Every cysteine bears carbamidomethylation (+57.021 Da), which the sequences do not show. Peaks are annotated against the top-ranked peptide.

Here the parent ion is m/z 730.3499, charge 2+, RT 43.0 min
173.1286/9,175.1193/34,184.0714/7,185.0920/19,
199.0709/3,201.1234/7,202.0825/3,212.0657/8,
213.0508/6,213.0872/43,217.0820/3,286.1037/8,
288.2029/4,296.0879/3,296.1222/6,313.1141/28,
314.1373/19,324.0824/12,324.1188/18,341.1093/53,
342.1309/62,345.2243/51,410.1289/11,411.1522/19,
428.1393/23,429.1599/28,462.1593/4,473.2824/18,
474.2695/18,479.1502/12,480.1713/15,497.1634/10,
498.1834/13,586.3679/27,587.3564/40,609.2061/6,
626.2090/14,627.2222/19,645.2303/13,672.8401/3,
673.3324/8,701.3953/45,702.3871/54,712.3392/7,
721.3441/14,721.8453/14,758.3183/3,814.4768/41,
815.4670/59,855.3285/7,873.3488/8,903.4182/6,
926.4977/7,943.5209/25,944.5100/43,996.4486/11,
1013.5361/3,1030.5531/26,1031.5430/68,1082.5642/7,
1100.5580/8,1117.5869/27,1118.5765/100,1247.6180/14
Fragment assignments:
ion	m/z
y3	345.22
y6	701.40
y7	814.48
y1	175.12
y10	1117.59
y5	586.37
y9	1030.55
y8	943.52
y4	473.28
precursor-NH3++	721.85
precursor-H2O++	721.34
y10-NH3	1100.56
y8-NH3	926.50
y2	288.20
y9-NH3	1013.54
Ranked matches: {"(ac)-NGESSELDLQGIR": "90%"}
Modified residues: acetylation on the N-terminus; Elemental formula: C59H98N18O25; Calculated monoisotopic mass: 1458.6951 Da; Share of listed intensity explained: 26%; Bonds covered: 10 of 12; Protein's organism: Homo sapiens; Measured neutral mass: 1458.685 Da

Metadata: Sample organism: Homo sapiens. The enzyme used for digestion was trypsin. Dissociation method: HCD.